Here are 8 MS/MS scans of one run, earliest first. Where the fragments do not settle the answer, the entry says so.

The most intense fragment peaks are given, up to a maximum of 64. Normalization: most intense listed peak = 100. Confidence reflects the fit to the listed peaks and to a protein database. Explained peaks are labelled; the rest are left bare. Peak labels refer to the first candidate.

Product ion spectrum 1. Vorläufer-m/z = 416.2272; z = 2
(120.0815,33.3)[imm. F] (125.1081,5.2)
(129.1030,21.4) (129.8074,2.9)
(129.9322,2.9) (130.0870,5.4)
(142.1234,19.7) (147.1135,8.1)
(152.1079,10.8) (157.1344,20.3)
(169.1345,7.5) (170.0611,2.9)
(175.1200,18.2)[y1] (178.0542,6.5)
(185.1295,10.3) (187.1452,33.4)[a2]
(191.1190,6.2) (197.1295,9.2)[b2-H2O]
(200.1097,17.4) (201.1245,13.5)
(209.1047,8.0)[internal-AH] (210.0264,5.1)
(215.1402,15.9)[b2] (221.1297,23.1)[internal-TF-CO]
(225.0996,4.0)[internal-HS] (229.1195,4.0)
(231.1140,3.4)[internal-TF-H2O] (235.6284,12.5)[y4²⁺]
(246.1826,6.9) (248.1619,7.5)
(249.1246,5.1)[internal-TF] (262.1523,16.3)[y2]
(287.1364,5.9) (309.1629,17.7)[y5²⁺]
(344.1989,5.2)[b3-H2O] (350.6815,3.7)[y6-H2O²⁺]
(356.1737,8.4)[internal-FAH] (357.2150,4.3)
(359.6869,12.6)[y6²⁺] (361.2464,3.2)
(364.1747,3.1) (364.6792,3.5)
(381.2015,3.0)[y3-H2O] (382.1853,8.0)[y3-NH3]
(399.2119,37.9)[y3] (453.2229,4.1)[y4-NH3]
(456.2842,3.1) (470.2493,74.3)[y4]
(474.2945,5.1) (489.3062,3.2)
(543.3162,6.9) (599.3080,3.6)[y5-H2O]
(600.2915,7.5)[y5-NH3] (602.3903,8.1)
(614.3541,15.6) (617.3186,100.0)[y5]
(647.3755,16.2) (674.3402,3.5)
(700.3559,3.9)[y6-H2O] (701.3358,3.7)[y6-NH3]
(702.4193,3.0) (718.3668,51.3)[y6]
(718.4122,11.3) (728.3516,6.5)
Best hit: LTFAHSR
How sure: high, 99%

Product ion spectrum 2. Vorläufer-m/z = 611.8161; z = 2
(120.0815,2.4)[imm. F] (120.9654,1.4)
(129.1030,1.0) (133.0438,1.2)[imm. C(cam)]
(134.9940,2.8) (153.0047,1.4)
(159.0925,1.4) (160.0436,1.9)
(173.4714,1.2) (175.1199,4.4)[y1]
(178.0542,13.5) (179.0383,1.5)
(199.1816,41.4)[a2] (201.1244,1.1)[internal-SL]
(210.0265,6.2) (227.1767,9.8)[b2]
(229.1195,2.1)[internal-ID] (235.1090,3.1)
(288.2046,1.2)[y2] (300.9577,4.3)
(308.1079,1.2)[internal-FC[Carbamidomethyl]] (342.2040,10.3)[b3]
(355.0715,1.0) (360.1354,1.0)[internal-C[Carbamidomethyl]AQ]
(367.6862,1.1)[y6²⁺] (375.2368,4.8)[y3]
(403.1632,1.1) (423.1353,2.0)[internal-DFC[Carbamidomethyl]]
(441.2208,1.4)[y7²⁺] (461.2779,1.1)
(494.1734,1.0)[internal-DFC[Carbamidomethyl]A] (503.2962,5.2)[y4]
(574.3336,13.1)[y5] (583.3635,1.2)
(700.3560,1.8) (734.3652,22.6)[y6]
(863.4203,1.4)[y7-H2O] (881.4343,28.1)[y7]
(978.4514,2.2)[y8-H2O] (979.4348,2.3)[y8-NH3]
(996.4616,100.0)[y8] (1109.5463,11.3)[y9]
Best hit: IIDFC[Carbamidomethyl]AQSLR
How sure: high, 99%

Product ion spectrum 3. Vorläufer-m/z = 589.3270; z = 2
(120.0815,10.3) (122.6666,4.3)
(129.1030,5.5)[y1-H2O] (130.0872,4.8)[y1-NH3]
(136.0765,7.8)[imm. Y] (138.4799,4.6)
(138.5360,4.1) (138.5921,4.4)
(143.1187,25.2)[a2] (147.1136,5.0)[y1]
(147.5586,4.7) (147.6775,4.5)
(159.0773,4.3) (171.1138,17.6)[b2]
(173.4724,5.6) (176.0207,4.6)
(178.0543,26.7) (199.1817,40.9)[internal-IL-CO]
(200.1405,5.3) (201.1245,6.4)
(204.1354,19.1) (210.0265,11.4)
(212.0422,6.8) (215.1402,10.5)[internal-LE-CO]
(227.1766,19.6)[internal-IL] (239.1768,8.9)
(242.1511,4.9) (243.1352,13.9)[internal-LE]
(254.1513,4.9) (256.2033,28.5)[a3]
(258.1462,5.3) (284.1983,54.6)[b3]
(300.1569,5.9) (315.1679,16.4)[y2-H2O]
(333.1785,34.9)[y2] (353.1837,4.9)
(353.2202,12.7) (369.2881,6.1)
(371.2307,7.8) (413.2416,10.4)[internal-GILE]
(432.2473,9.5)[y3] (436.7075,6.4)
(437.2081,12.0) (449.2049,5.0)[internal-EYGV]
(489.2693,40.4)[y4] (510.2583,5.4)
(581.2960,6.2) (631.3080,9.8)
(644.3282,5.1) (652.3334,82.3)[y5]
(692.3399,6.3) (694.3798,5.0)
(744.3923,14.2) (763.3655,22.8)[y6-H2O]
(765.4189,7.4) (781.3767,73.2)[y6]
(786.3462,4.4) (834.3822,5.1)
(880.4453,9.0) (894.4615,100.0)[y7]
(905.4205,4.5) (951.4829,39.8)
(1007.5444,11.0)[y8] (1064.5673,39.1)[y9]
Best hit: LGILEYGVE[Carbamidomethyl]K
How sure: medium, 75%
Other contenders: something unlisted (very low, 25%)

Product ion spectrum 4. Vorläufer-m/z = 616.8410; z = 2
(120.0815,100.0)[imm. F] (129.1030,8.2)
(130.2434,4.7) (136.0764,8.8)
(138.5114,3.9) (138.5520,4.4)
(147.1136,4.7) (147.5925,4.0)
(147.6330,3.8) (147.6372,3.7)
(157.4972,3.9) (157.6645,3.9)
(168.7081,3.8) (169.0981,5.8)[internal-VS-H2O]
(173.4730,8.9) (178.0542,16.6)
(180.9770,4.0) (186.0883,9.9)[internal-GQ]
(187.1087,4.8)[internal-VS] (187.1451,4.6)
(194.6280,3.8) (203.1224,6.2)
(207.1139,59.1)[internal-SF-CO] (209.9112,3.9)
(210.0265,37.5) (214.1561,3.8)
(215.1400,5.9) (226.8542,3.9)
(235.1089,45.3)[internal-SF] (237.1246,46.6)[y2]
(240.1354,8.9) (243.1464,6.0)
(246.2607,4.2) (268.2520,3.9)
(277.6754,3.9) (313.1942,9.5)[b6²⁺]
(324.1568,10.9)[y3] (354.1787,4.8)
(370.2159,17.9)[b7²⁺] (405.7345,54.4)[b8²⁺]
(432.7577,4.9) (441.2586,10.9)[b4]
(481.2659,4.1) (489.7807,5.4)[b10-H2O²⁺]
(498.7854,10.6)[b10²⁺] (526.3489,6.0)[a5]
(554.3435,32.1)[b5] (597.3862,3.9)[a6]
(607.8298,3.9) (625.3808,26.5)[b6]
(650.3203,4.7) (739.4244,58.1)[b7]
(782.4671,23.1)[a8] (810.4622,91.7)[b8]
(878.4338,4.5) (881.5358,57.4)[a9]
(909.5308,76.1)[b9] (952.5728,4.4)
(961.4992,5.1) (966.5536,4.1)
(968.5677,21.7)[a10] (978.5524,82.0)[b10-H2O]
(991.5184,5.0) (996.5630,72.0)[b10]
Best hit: RGQVIANAVSFA
How sure: high, 99%

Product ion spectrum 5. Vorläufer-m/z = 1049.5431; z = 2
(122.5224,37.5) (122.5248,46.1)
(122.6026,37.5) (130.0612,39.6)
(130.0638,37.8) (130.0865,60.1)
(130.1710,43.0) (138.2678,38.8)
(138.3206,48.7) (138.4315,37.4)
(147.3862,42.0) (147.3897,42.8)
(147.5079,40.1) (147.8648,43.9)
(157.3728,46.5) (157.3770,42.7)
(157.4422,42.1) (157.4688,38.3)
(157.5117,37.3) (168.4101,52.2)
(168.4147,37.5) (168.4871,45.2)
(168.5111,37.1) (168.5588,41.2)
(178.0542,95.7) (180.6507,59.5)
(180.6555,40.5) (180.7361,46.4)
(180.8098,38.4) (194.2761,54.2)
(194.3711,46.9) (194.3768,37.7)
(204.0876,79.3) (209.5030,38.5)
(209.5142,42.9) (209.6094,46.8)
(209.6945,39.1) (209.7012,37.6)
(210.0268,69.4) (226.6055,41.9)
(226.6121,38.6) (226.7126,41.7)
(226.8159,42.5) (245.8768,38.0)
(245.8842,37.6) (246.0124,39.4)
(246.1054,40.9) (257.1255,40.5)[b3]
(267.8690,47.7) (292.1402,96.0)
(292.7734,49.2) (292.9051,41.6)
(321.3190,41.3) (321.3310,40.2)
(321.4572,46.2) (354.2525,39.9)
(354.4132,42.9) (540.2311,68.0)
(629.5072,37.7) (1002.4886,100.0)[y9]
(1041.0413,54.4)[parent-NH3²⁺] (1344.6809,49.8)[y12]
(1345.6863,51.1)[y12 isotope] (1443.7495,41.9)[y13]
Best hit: QGALEGVVTQLPNRDDISVS
How sure: low, 60%
Other contenders: something unlisted (low, 40%)

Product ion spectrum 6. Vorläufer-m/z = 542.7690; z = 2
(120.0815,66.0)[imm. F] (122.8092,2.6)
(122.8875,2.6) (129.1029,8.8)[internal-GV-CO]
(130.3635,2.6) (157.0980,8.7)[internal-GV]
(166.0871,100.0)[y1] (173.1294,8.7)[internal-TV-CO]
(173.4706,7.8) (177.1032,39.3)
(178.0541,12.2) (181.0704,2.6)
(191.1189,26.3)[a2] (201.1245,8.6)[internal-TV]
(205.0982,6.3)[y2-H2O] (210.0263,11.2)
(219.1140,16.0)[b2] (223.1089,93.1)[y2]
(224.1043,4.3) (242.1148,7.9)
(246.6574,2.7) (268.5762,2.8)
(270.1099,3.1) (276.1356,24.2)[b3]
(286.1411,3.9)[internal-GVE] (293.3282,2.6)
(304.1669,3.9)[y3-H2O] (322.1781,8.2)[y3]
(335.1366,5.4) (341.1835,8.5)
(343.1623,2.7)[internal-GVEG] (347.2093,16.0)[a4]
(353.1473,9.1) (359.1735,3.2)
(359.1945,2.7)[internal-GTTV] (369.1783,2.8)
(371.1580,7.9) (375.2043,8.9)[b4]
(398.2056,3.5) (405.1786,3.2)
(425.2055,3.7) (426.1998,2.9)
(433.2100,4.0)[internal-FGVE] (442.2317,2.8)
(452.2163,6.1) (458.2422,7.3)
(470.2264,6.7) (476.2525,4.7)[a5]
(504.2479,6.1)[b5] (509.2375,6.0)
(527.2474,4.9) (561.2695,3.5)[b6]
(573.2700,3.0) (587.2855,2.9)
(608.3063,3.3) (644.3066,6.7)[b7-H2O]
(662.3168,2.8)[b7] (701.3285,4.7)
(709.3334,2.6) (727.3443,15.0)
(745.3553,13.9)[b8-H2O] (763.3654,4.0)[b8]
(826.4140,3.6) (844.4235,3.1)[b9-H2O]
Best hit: AFGVEGTTVGF
How sure: high, 99%

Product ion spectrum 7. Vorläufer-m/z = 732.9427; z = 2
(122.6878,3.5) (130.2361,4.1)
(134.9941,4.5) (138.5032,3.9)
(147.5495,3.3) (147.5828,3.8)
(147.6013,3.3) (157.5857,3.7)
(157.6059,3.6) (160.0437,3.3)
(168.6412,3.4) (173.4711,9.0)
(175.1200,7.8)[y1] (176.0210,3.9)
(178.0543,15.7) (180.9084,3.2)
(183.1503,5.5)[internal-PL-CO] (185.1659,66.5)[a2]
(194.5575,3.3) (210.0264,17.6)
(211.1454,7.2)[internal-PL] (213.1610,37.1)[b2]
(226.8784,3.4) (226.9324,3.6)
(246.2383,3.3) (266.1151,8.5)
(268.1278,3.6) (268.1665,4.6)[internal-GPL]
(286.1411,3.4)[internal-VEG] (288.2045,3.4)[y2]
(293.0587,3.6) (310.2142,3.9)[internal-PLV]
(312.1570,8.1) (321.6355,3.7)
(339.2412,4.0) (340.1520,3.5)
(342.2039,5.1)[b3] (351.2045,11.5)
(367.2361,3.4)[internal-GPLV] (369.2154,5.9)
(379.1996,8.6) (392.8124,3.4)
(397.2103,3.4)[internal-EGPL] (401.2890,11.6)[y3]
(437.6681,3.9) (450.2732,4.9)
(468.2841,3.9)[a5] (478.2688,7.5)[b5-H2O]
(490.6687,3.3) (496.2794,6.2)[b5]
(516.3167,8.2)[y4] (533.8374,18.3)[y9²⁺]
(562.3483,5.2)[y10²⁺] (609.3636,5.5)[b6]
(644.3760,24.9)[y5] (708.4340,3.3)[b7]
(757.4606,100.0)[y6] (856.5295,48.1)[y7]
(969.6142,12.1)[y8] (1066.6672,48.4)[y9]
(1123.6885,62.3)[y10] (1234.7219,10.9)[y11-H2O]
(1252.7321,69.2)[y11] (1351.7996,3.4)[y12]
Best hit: LVEGPLVLQDILR
How sure: high, 99%

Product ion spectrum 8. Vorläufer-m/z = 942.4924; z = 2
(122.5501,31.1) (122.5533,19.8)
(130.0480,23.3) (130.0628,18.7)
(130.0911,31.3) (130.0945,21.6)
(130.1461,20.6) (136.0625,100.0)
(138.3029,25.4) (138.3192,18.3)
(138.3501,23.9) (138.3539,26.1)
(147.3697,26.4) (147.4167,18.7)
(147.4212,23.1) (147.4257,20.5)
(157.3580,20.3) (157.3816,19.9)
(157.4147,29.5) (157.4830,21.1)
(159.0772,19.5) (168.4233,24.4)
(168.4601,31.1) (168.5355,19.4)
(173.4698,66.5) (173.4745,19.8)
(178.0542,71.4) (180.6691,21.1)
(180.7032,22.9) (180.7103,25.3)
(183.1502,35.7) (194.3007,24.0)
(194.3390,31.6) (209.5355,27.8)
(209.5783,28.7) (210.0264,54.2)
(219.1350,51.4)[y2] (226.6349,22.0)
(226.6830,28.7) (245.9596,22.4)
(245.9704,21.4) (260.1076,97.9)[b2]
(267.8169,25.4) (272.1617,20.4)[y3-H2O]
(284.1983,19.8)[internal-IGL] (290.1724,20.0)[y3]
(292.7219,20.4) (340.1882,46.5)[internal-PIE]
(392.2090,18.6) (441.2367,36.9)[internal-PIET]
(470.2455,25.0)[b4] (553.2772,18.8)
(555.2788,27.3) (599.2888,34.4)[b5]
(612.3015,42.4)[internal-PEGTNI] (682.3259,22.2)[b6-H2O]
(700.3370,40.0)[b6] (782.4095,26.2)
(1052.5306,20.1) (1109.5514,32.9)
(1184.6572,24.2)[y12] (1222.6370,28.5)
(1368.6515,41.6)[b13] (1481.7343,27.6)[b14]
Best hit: VC[Carbamidomethyl]PIETPEGTNIGLIASL
How sure: fairly high, 90%

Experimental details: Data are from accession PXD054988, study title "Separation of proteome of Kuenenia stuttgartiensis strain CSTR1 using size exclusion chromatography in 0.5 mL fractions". The sample was prepared from Candidatus Kuenenia stuttgartensis. Cell extract of the anammox bacterium Kuenenia stuttgartiensis strain CSTR1 was separated by size exclusion chromatography into 0.5 mL fractions. Each fraction and the crude extract were analysed by shotgun proteomics to map protein elution profiles. The sample: run type: fraction series; strain: CSTR1; material: cell extract; extract: size exclusion fraction F4 (0.5 mL); fraction: F4. The proteins had been digested by trypsin. Fragmentation: HCD; instrument: Orbitrap Fusion.